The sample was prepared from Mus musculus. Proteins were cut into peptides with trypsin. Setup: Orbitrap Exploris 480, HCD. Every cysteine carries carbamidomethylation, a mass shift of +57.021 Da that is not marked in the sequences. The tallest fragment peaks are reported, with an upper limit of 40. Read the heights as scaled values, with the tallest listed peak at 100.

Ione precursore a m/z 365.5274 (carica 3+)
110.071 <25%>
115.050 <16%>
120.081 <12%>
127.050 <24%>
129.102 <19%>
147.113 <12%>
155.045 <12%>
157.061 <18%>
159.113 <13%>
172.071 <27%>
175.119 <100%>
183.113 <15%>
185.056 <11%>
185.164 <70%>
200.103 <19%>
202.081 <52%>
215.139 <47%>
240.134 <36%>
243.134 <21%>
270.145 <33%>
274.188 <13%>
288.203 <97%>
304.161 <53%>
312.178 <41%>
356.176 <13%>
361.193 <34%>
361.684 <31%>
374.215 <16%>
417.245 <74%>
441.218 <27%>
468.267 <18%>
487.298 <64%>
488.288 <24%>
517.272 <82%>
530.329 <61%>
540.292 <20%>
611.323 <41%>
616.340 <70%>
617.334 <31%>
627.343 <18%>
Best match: GNLAQAVEHR, very strong
PTMs: none | Bond coverage: 6 of 9 | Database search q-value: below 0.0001 | Protein: Golgb1 protein (Golgb1, B2RWW2) | Protein positions: 2049-2058 | Taxon: Mus musculus | Residues whose order the peaks leave open: G1-N2, L3-Q5
Peak assignments: imm. H (110.071) | b2-NH3 (155.045) | b2 (172.071) | y1 (175.119) | y2 (312.178) | y6-H2O²⁺ (361.193) | y6-NH3²⁺ (361.684) | y3 (441.218) | y4 (540.292) | y5 (611.323)